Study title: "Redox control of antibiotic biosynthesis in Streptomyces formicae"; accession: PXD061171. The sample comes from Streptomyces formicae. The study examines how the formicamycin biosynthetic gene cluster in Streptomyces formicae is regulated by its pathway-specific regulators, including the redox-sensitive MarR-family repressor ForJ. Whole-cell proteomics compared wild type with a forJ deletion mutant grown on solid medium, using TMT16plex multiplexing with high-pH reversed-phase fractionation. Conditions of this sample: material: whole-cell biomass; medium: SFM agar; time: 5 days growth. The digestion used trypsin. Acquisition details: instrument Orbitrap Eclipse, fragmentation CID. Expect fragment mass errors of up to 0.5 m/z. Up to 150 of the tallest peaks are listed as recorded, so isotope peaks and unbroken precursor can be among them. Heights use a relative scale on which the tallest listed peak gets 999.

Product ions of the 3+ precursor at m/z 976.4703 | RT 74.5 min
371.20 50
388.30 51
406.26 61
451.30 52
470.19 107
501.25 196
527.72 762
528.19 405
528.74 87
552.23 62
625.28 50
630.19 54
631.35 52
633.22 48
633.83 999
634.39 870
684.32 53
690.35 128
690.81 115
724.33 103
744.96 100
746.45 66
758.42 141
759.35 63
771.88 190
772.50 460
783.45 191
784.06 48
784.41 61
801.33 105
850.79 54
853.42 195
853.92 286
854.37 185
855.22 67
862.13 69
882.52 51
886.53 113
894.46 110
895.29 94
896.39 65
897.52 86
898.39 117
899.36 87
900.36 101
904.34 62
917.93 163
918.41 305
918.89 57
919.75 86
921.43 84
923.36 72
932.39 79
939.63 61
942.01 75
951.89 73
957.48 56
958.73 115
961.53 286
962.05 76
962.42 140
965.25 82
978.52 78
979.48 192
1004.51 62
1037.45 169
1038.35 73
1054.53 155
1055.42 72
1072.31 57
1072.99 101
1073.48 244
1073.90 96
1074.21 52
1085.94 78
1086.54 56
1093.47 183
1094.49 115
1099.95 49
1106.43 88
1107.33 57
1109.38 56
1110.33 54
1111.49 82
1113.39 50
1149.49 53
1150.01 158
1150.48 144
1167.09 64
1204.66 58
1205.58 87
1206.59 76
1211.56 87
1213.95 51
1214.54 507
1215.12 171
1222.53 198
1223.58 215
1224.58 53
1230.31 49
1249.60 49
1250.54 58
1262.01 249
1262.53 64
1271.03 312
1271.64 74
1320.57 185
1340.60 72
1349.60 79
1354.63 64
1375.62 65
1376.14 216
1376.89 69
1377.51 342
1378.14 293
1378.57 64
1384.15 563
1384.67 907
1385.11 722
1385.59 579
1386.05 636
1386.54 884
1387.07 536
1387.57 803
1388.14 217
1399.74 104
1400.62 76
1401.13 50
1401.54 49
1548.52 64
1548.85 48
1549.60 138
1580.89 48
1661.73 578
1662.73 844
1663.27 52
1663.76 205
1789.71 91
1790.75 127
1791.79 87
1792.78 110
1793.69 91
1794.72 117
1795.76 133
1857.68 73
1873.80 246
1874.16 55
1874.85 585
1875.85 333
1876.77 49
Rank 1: (+304.21)-TTFERDPDLYYEDGYQELVNR
Match confidence: firm, 99%
Formula: C124[13C]7H192N30[15N]2O44
Calculated monoisotopic mass: 2926.3946 Da
Precursor error: -1.9 ppm
Share of listed intensity explained: 30%
Organism: Streptomyces formicae
Measured neutral mass: 2926.389 Da
Order not fixed by the main ion series: T2-E4, P7-D8
Peak labels: {"388.30": "y3", "406.26": "b1", "470.19": "b5²⁺", "501.25": "y4", "527.72": "b6²⁺", "630.19": "y5", "633.83": "b8²⁺", "690.35": "b9²⁺", "758.42": "y6", "759.35": "y6 iso1", "771.88": "b10²⁺", "783.45": "b4", "853.92": "b11²⁺", "918.41": "b12²⁺", "921.43": "y7", "939.63": "b5", "961.53": "y8-NH3", "978.52": "y8", "1037.45": "b6-NH3", "1038.35": "b6-NH3 iso1", "1054.53": "b6", "1055.42": "b6 iso1", "1073.48": "y17²⁺", "1093.47": "y9", "1094.49": "y9 iso1", "1150.01": "b16²⁺", "1214.54": "b17²⁺", "1222.53": "y10", "1249.60": "b8-NH3", "1271.03": "b18²⁺", "1320.57": "b19²⁺", "1377.51": "b20²⁺", "1548.52": "y12", "1661.73": "y13", "1873.80": "y15"}